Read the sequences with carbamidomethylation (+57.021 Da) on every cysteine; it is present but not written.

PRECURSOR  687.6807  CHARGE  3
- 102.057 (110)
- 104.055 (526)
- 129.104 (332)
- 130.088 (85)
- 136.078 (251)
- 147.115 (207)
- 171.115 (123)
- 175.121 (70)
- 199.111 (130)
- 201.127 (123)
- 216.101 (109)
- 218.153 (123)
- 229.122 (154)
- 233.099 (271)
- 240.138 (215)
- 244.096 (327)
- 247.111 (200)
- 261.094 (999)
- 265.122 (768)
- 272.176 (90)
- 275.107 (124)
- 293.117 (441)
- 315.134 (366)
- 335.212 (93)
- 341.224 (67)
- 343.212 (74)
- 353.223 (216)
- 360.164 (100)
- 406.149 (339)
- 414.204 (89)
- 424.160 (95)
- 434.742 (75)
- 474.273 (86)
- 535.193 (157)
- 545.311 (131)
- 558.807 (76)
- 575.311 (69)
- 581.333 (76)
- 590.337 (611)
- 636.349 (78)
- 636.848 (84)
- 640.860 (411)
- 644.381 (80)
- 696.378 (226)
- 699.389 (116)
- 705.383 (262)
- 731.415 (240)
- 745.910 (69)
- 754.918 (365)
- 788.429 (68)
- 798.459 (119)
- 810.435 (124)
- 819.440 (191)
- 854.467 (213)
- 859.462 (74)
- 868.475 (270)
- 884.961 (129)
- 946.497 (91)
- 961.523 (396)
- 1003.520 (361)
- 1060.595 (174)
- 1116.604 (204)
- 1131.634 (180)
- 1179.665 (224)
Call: EYMEVETPTLHSVAGGAAAK, confident
Molecular formula: C89H141N23O31S; Mass error: +15.4 ppm; Backbone bonds with an ion: 13 of 19; Source protein: Lysine--tRNA ligase (lysS, A0A291BXU3); Location: 204-223
Interpreted peaks:
- 102.057 (110) [a1]
- 104.055 (526) [immonium M]
- 129.104 (332) [y1-H2O]
- 130.088 (85) [y1-NH3]
- 136.078 (251) [immonium Y]
- 147.115 (207) [y1]
- 171.115 (123) [int. VA]
- 175.121 (70) [none]
- 199.111 (130) [int. TP]
- 201.127 (123) [y2-NH3]
- 216.101 (109) [none]
- 218.153 (123) [y2]
- 229.122 (154) [int. EV]
- 233.099 (271) [int. ME-CO]
- 240.138 (215) [none]
- 244.096 (327) [none]
- 247.111 (200) [none]
- 261.094 (999) [int. ME]
- 265.122 (768) [a2]
- 272.176 (90) [none]
- 275.107 (124) [b2-H2O]
- 293.117 (441) [b2]
- 315.134 (366) [none]
- 335.212 (93) [none]
- 341.224 (67) [none]
- 343.212 (74) [none]
- 353.223 (216) [none]
- 360.164 (100) [int. MEV]
- 406.149 (339) [b3-H2O]
- 414.204 (89) [none]
- 424.160 (95) [b3]
- 434.742 (75) [y10(2+)]
- 474.273 (86) [y6]
- 535.193 (157) [b4-H2O]
- 545.311 (131) [y7]
- 558.807 (76) [none]
- 575.311 (69) [none]
- 581.333 (76) [y13-H2O(2+)]
- 590.337 (611) [y13(2+)]
- 636.349 (78) [none]
- 636.848 (84) [none]
- 640.860 (411) [y14(2+)]
- 644.381 (80) [y8]
- 696.378 (226) [y15-H2O(2+)]
- 699.389 (116) [none]
- 705.383 (262) [y15(2+)]
- 731.415 (240) [y9]
- 745.910 (69) [y16-H2O(2+)]
- 754.918 (365) [y16(2+)]
- 788.429 (68) [none]
- 798.459 (119) [none]
- 810.435 (124) [y17-H2O(2+)]
- 819.440 (191) [y17(2+)]
- 854.467 (213) [none]
- 859.462 (74) [none]
- 868.475 (270) [y10]
- 884.961 (129) [y18(2+)]
- 946.497 (91) [none]
- 961.523 (396) [none]
- 1003.520 (361) [none]
- 1060.595 (174) [none]
- 1116.604 (204) [none]
- 1131.634 (180) [none]
- 1179.665 (224) [y13]

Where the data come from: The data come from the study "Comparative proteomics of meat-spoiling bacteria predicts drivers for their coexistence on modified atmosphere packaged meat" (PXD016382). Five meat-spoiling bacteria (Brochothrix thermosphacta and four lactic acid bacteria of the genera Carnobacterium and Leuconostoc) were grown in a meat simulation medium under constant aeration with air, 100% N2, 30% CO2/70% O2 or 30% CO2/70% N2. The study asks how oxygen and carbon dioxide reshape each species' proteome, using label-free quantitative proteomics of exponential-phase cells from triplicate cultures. Sample conditions: material: bacterial cells; medium: meat simulation medium; time: exponential growth phase. Digested with trypsin. Mass spectrometer Q Exactive HF-X, fragmentation HCD.